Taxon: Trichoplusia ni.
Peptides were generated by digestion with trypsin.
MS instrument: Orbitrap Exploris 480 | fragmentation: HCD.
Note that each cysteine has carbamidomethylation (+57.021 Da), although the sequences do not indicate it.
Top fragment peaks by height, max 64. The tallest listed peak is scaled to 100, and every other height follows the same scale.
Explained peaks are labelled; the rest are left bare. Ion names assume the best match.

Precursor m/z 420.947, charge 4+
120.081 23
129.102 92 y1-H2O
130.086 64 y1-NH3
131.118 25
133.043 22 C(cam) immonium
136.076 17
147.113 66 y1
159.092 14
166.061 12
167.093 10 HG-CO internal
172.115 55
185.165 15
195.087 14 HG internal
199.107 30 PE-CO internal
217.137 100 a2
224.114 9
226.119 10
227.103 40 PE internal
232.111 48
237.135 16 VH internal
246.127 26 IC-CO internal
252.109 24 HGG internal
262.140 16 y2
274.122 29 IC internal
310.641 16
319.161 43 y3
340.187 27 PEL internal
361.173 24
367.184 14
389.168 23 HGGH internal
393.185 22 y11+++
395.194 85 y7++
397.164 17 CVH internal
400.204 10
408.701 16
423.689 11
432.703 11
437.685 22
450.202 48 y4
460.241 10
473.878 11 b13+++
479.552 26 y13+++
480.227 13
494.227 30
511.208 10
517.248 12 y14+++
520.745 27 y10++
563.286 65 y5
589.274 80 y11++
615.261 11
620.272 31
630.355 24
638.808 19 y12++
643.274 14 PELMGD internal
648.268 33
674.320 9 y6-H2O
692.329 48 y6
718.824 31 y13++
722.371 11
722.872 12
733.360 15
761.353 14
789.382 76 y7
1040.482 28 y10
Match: MICVHGGHPELMGDK (99%)
PTMs: only the fixed ones
Elemental formula: C70H113N21O21S3
Matched intensity: 69%
Cleavages seen: 12 of 14
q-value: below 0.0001
Protein: Uncharacterized protein LOC113505527 isoform X1 (LOC113505527, A0A7E5WTF1)
Protein's organism: Trichoplusia ni
Measured neutral mass: 1679.759 Da